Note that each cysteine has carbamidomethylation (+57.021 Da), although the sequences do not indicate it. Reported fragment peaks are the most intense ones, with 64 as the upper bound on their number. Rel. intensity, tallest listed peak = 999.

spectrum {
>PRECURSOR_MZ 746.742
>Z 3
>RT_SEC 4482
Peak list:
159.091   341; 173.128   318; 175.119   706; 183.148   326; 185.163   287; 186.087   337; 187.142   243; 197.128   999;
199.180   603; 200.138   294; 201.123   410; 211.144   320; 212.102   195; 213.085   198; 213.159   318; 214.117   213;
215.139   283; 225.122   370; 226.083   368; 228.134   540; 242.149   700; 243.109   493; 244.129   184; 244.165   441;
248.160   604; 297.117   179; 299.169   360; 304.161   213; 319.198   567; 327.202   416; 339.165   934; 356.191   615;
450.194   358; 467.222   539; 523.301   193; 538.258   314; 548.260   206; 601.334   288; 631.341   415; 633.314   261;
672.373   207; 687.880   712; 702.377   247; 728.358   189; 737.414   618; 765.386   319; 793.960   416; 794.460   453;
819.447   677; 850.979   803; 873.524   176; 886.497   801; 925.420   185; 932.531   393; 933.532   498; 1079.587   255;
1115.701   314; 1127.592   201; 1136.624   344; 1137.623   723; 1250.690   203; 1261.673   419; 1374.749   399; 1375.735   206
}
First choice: [Gln->pyro-Glu]-QLNQANLVISEIRNETIATK
Match probability: 0.99
Protein match: ATP synthase subunit b, chloroplastic (atpF, A0T0E9)
Taxon: Phaeodactylum tricornutum
Assigned peaks:
197.128 a2
225.122 b2
248.160 y2
299.169 int ANL
319.198 y3
327.202 int NLV
339.165 b3
356.191 int LNQ
450.194 b4-NH3
467.222 b4
523.301 y9²⁺
538.258 b5
631.341 y11²⁺
687.880 y12²⁺
737.414 y13²⁺
765.386 b7
793.960 y14²⁺
794.460 y14²⁺+i
850.979 y15²⁺
886.497 y16²⁺
1261.673 y11
1374.749 y12

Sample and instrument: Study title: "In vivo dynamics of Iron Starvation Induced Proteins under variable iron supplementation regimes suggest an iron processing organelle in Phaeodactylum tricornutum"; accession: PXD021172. The sample originates from Phaeodactylum tricornutum. The sample: material: cells. Proteins were subjected to digestion with trypsin. Measured on Q Exactive Plus.